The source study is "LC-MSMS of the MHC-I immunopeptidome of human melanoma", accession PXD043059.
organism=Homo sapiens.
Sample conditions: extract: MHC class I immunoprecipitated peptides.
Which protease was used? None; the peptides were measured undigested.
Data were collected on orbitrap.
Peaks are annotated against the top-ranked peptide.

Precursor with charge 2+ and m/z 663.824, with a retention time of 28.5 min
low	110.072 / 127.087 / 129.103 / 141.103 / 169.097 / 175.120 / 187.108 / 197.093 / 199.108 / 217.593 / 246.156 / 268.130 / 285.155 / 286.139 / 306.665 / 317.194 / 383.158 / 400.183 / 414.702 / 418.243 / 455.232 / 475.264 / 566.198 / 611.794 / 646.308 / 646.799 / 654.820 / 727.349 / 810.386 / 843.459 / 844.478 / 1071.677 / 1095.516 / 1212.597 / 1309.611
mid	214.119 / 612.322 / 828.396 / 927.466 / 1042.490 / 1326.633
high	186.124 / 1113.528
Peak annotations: 110.07 H immonium; 175.12 y1; 186.12 a2; 197.09 b2-NH3; 214.12 b2; 246.16 y2; 268.13 b3-NH3; 285.16 b3; 286.14 int(VAD); 306.67 y6(2+); 317.19 y3; 383.16 b4-NH3; 400.18 b4; 414.70 y8(2+); 418.24 y4; 455.23 y9-H2O(2+); 475.26 y5; 612.32 y6; 654.82 precursor-H2O(2+); 727.35 y7; 810.39 y8-H2O; 828.40 y8; 927.47 y9; 1042.49 y10; 1095.52 y11-H2O; 1113.53 y11; 1212.60 y12; 1326.63 precursor
Candidate peptides:
1. NVADVTDHGTAAR | almost certain, 99%
Mods: none; Calculated mass: 1325.6324 Da; Intensity explained: 89%; Bond coverage: 12 of 12; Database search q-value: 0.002; Protein match: Centrosomal protein of 68 kDa (CEP68, Q76N32); Protein's organism: Homo sapiens; Residues the ladder does not order: none